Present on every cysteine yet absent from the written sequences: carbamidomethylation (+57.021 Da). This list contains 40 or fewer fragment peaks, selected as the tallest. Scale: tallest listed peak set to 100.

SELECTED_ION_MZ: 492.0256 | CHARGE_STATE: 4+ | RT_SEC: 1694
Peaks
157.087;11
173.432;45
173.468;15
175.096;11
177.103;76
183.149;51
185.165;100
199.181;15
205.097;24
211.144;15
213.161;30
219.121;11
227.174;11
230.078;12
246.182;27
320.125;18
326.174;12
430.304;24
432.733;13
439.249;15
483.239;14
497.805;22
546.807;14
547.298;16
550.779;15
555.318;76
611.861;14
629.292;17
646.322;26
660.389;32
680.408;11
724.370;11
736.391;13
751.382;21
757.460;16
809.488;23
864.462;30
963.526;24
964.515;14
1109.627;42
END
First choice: IVGFDNPIDGKEHIALVK - probable
Chemical formula: C90H145N23O26; Bond coverage: 8 of 17; Protein match: Riboflavin biosynthesis protein RibBA (ribA, D5RAX5); Location: 222-239; Residues whose order the peaks leave open: I1-V2, G3-N6, G10-K11, E12-I14, A15-L16, V17-K18
Fragment ions: int GF-CO 177.103; int PI-CO 183.149; a2 185.165; int GF 205.097; int PI 211.144; b2 213.161; int DN 230.078; y2 246.182; int GFD 320.125; int PID 326.174; y4 430.304; y9 2+ 497.805; y10-NH3 2+ 546.807; y10 2+ 555.318; y11 2+ 611.861; b6-NH3 629.292; b6 646.322; y12 2+ 660.389; y7 809.488; y10 1109.627

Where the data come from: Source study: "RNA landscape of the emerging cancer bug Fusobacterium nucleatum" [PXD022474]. Taxon: Fusobacterium nucleatum subsp. nucleatum ATCC 23726. Sample details: strain: ATCC 23726. The enzyme used for digestion was trypsin. The fragmentation method was HCD, and the measurements were made on Orbitrap Fusion.